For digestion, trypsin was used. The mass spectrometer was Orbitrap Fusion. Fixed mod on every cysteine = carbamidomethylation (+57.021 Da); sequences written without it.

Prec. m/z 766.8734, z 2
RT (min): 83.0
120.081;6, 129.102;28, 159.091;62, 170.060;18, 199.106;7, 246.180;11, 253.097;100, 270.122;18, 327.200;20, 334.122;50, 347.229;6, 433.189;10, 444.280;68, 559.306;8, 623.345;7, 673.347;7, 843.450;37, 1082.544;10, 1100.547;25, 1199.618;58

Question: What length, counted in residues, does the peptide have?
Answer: 13 residues.

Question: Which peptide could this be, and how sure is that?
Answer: WM[+15.9949]VEQGLNDPTKV (prob. 99%)

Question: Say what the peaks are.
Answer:
| m/z | ion |
|---|---|
| 246.18 | y2 +KV |
| 347.23 | y3 +T |
| 444.28 | y4 +P |
| 559.31 | y5 +D |
| 673.35 | y6 +N |
| 843.45 | y8 +GL |
| 1100.55 | y10 +EQ |
| 1199.62 | y11 +V |
| 334.12 | b2 +WM[+15.9949] |
| 433.19 | b3 +V |
| 1082.54 | y10-H2O |
| 270.12 | b2-CH4SO |
| 199.11 | internal PT |
| 327.20 | internal PTK |
| 159.09 | W immonium |

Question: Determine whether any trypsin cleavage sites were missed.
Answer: The sequence shows 1: after K12.

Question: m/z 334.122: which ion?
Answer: Ion: b2. m/z: 334.122. Corresponds to the first 2 residues (WM), charge 1+.

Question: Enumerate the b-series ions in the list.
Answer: b2 and b3.